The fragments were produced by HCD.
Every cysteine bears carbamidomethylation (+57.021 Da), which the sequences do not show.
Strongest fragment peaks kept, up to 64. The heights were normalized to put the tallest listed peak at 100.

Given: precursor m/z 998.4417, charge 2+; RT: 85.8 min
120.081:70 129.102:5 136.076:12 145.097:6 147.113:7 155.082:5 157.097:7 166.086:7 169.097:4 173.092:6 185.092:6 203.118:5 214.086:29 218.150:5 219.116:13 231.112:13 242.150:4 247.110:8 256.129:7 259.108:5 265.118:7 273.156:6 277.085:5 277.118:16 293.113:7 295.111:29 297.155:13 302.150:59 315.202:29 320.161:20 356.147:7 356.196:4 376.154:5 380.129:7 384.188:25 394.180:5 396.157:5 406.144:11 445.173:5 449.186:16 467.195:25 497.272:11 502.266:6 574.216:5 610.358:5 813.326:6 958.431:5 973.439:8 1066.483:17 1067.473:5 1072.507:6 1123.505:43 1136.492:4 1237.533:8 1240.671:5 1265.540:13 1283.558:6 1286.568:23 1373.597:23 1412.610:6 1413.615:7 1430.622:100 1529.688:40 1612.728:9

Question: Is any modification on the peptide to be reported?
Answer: Yes, record oxidation on M4.

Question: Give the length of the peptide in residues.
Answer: It has 17 residues.

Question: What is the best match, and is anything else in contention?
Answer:
- ATFM[+15.9949]VGSYGPRPEEYEF: 99%

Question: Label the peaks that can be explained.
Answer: 166.086 is y1 | 813.326 is y6 | 1066.483 is y8 | 1123.505 is y9 | 1286.568 is y10 | 1373.597 is y11 | 1430.622 is y12 | 1529.688 is y13 | 173.092 is b2 | 320.161 is b3 | 467.195 is b4 | 277.118 is y2-H2O | 1412.610 is y12-H2O | 1612.728 is y14-CH4SO | 155.082 is b2-H2O | 302.150 is b3-H2O | 449.186 is b4-H2O | 502.266 is b5-CH4SO | 145.097 is a2 | 129.102 is internal VG-CO | 157.097 is internal VG | 219.116 is internal M[+15.9949]V-CO | 247.110 is internal M[+15.9949]V | 265.118 is internal EY-CO | 293.113 is internal EY | 295.111 is internal FM[+15.9949] | 356.147 is internal PEE | 394.180 is internal FM[+15.9949]V | 396.157 is internal TFM[+15.9949] | 120.081 is Imm-F | 136.076 is Imm-Y | 1413.615 is y12-H2O isotope

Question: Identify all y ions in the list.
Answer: y1, y6, y8, y9, y10, y11, y12 and y13.